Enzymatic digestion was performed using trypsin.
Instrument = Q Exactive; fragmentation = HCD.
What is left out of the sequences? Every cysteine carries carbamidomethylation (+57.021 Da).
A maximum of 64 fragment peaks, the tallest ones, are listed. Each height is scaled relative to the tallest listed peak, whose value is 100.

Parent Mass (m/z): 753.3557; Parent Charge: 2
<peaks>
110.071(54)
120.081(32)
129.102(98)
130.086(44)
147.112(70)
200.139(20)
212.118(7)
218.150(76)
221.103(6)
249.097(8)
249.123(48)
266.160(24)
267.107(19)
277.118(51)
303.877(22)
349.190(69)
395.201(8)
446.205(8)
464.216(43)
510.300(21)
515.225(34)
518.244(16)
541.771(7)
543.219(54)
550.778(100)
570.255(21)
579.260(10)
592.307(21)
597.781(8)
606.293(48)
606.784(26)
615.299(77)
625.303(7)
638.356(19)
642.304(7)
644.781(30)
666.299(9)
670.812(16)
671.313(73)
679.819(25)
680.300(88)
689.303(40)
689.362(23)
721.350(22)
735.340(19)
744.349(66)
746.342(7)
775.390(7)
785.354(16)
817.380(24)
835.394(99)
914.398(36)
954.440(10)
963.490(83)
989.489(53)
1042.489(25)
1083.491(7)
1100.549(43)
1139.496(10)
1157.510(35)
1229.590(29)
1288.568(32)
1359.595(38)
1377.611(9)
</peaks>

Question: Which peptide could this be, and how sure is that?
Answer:
#1 FEEHKNEKDMAK (0.99)

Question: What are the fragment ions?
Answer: {"147.112": "y1", "218.150": "y2", "349.190": "y3", "464.216": "y4", "592.307": "y5", "721.350": "y6", "835.394": "y7", "963.490": "y8", "1100.549": "y9", "550.778": "y9++", "1229.590": "y10", "615.299": "y10++", "679.819": "y11++", "277.118": "b2", "543.219": "b4", "671.313": "b5", "785.354": "b6", "914.398": "b7", "1042.489": "b8", "1157.510": "b9", "579.260": "b9++", "1288.568": "b10", "644.781": "b10++", "1359.595": "b11", "680.300": "b11++", "129.102": "y1-H2O", "130.086": "y1-NH3", "200.139": "y2-H2O", "446.205": "y4-H2O", "817.380": "y7-H2O", "541.771": "y9-H2O++", "606.293": "y10-H2O++", "606.784": "y10-NH3++", "670.812": "y11-H2O++", "570.255": "b9-H2O++", "249.123": "a2", "515.225": "a4", "744.349": "p-H2O++", "249.097": "int EH-H2O", "266.160": "int HK", "267.107": "int EH", "395.201": "int EHK", "110.071": "H immonium", "120.081": "F immonium"}

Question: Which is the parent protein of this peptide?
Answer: NADH dehydrogenase [ubiquinone] 1 beta subcomplex subunit 9 (NDUFB9, Q9Y6M9), residues 48 to 59.

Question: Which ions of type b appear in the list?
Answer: b2, b4, b5, b6, b7, b8, b9, b10 and b11.